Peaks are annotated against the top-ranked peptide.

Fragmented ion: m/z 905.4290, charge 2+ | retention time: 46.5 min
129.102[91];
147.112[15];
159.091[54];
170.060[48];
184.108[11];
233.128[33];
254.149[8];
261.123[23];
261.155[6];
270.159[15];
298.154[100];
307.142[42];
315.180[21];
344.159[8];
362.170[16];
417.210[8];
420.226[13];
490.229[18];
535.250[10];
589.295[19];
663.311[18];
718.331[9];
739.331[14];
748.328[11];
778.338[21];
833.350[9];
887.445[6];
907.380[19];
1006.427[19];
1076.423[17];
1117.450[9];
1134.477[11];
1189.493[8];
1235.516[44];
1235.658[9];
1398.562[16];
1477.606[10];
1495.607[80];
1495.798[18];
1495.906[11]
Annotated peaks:
y1+: 147.112
y2+: 307.142
y3+: 420.226
y4+: 535.250
y5+: 663.311
y6+: 778.338
y7+: 907.380
b2+: 315.180
y1-H2O+: 129.102
y12-H2O++: 739.331
b2-NH3+: 298.154
internal PYT-H2O: 344.159
internal PYT: 362.170
internal PYTQ: 490.229
internal PYTQV: 589.295
immonium W: 159.091
Best candidate: WKPYTQVEDQDLC[Carbamidomethyl]K (prob. 0.99)
Error: +1.7 ppm; Matched intensity: 52%; Bonds covered: 8 of 13; From protein: A disintegrin and metalloproteinase with thrombospondin motifs 16 (ADAMTS16, Q8TE57); Taxon: Homo sapiens; Measured neutral mass: 1808.843 Da; Order taken from the database: W1-K2, P3-V7

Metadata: The sample derives from Homo sapiens. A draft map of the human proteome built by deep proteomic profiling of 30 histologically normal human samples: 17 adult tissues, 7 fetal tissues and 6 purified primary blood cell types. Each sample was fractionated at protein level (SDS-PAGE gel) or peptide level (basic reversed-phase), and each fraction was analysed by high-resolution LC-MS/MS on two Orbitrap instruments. Proteolysis was carried out with trypsin. Fragmentation was done with HCD.